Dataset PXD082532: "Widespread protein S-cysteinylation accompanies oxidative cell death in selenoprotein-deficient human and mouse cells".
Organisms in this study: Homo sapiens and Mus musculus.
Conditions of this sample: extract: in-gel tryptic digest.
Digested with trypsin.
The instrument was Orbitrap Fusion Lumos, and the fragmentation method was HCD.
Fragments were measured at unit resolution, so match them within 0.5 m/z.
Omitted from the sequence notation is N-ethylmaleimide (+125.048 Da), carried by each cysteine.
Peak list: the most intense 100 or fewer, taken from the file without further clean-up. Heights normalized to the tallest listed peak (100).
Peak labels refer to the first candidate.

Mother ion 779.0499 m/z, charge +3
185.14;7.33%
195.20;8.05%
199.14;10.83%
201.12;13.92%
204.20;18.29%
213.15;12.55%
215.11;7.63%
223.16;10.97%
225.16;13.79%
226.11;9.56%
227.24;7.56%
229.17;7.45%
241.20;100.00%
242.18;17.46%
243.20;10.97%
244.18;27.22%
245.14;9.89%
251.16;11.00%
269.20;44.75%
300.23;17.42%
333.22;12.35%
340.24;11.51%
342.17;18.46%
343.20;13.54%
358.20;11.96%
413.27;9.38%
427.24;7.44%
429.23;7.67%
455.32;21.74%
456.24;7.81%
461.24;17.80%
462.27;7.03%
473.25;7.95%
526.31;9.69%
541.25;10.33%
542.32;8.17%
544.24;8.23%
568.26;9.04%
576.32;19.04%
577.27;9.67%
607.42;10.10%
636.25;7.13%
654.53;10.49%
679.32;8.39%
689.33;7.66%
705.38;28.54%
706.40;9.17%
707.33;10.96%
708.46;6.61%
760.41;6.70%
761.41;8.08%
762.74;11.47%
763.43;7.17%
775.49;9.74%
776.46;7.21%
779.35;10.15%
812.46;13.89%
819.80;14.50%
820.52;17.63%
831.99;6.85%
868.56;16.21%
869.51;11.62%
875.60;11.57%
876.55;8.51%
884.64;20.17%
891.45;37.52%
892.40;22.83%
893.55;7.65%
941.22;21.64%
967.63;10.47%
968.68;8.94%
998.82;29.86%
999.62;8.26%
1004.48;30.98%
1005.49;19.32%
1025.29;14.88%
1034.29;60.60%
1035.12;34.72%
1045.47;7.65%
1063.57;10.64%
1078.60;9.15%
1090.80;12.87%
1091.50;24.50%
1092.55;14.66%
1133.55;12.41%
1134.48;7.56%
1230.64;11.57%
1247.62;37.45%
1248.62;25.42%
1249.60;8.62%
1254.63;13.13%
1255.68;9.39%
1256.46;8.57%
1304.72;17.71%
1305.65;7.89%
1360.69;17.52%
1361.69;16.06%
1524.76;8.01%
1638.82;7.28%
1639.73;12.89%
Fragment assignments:
| m/z | ion |
|---|---|
| 204.20 | y2 |
| 241.20 | a2 |
| 251.16 | b2-H2O |
| 269.20 | b2 |
| 333.22 | y3 |
| 340.24 | b3 |
| 427.24 | a4 |
| 455.32 | b4 |
| 456.24 | b4 13C |
| 461.24 | y4 |
| 462.27 | y4 13C |
| 568.26 | b5 |
| 576.32 | y5 |
| 577.27 | y5 13C |
| 679.32 | b6-H2O |
| 705.38 | y6 |
| 706.40 | y6 13C |
| 762.74 | y12^2 |
| 812.46 | b7 |
| 819.80 | y13^2 |
| 875.60 | y14-H2O^2 |
| 884.64 | y14^2 |
| 891.45 | y7 |
| 892.40 | y7 13C |
| 941.22 | y15^2 |
| 998.82 | y16^2 |
| 1004.48 | y8 |
| 1005.49 | y8 13C |
| 1034.29 | y17^2 |
| 1090.80 | y18^2 |
| 1133.55 | y9 |
| 1134.48 | y9 13C |
| 1230.64 | y10-NH3 |
| 1247.62 | y10 |
| 1248.62 | y10 13C |
| 1360.69 | y11 |
| 1361.69 | y11 13C |
| 1638.82 | y13 |
Plausible peptides:
1. (ac)-ILADLEDYLNELWEDKEGK - leaning, 70%